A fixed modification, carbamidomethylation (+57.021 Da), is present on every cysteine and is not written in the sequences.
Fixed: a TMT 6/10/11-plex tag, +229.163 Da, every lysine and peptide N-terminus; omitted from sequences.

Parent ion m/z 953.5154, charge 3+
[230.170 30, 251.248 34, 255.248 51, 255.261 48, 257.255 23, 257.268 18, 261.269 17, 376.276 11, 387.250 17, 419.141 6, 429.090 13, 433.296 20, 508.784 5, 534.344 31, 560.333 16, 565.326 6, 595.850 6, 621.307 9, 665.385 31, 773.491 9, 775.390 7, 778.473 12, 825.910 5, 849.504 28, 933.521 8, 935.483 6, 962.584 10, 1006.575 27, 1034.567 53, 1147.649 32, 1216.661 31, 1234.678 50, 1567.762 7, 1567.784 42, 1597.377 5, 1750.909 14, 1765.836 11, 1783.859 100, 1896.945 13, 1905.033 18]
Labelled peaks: y1 at 376.276, y2 at 433.296, y3 at 534.344, y4 at 665.385, y5 at 778.473, y6 at 849.504, y7 at 962.584, y9 2+ at 595.850, b3 at 773.491, b3 2+ at 387.250, b4 at 933.521, b5 at 1034.567, b6 at 1147.649, b7 at 1234.678, b10 at 1567.784, b12 at 1783.859, b13 at 1896.945, b5-H2O 2+ at 508.784, b6-H2O 2+ at 565.326, b7-H2O at 1216.661, b10-H2O 2+ at 775.390, b11-H2O 2+ at 825.910, b12-H2O at 1765.836, a5 at 1006.575, SDTD internal at 419.141, whole tag at 230.170
Rank 1: KADCTISMSDTDLLALMTGK
Confidence: 99%
Theoretical neutral mass: 2857.5208 Da
Mass error: +1.3 ppm
Matched intensity: 68%
From protein: Sterol carrier protein 2b (A0A3Q2GC28)

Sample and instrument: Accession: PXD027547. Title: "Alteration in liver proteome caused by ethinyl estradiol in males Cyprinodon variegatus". Source species: Cyprinodon variegatus. Digestion of the proteins employed trypsin. Data acquired on LTQ Orbitrap Elite.